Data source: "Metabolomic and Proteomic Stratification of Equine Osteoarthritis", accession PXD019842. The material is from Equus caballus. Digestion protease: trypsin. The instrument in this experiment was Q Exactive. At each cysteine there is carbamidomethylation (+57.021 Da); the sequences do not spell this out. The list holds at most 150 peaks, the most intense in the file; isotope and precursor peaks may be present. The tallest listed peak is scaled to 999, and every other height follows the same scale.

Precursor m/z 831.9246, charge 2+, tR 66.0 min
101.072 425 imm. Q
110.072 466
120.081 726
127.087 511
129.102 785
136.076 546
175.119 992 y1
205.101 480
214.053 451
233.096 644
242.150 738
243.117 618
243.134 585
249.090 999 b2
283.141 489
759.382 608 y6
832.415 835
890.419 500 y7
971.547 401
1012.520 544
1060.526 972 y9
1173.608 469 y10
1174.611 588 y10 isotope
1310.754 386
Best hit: TM[+15.9949]LQIAVMPMLNER
Probability correct: 90%
Bonds covered: 6 of 13 | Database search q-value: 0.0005 | From protein: Phospholipid transfer protein (PLTP, F7CR03) | Observed mass: 1661.835 Da